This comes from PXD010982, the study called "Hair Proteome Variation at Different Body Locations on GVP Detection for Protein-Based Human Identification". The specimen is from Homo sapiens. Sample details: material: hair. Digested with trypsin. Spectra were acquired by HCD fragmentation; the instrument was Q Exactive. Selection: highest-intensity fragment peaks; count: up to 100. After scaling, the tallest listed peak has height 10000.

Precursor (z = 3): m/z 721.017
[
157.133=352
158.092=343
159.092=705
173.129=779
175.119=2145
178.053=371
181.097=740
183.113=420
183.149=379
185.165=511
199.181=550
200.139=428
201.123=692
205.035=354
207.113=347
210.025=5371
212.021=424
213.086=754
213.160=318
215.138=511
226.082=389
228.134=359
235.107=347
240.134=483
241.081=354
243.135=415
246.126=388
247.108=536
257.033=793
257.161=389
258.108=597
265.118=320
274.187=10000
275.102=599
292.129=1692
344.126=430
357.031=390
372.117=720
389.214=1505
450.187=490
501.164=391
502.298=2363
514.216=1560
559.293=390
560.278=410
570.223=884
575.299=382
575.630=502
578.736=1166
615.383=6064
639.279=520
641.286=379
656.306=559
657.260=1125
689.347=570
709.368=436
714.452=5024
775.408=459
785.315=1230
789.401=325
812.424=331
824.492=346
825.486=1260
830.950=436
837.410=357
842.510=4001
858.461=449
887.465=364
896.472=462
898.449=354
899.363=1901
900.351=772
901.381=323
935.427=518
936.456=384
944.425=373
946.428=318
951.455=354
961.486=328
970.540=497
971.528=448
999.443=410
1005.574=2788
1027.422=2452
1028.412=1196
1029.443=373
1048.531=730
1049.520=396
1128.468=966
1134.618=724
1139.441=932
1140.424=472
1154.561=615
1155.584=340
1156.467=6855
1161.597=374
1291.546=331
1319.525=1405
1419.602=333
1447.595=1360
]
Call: C(+39.99)DLERQNQEYQVLLDVR
Posterior probability: 70%
Other contenders: other (prob. 30%)
Measured neutral mass: 2160.029 Da
Fragment assignments:
158.092,y1-NH3
175.119,y1
185.165,VL-CO internal
200.139,QV-CO internal
213.160,VL internal
215.138,LE-CO internal
228.134,QV internal
243.135,LE internal
257.161,y2-NH3
258.108,QE internal
274.187,y2
292.129,YQ internal
344.126,a3
372.117,b3
389.214,y3
450.187,b7++
501.164,b4
502.298,y4
514.216,b8++
559.293,y9-NH3++
570.223,b9-NH3++
578.736,b9++
615.383,y5
657.260,b5
714.452,y6
785.315,b6
824.492,y7-H2O
825.486,y7-NH3
830.950,y13++
842.510,y7
899.363,b7
935.427,b15-H2O++
944.425,b15++
1005.574,y8
1027.422,b8
1128.468,a9
1134.618,y9
1139.441,b9-NH3
1156.467,b9
1319.525,b10
1419.602,a11
1447.595,b11